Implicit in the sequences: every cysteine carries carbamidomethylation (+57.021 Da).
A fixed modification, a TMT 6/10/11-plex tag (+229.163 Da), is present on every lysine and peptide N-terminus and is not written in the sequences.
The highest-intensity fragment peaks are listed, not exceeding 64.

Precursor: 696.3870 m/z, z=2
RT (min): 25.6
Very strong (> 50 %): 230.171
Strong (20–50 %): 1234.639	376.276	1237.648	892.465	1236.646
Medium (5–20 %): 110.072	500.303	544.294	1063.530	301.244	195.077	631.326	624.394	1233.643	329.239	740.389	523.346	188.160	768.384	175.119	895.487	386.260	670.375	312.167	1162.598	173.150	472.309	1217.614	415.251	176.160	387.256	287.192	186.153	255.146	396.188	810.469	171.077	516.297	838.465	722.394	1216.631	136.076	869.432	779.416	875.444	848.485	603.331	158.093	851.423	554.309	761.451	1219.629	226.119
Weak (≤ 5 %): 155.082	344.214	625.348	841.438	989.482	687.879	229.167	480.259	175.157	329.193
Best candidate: GGAESHTFK (confidence 0.90)
Chemical formula: C56[13C]8H100N14[15N]2O18 | Theoretical neutral mass: 1390.7611 Da | Precursor mass error: -1.2 ppm | Explained intensity: 42% | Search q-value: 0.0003 | Source protein: Cysteine-rich protein 1 (Crip1, P63254) | Organism: Mus musculus | Order not shown by the fragments: none
Peak assignments: 110.072 -> imm H | 230.171 -> intact tag | 287.192 -> b1 | 344.214 -> b2 | 376.276 -> y1 | 387.256 -> a3 | 415.251 -> b3 | 480.259 -> y6-H2O++ | 516.297 -> a4 | 523.346 -> y2 | 544.294 -> b4 | 603.331 -> a5 | 624.394 -> y3 | 631.326 -> b5 | 687.879 -> p-NH3++ | 740.389 -> a6 | 761.451 -> y4 | 768.384 -> b6 | 841.438 -> a7 | 848.485 -> y5 | 851.423 -> b7-H2O | 869.432 -> b7

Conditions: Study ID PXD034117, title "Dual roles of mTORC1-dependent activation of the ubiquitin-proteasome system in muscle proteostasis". Organism(s): Mus musculus. The sample: material: skeletal muscle. Cleaved with trypsin. Instrument for these spectra: Q Exactive HF.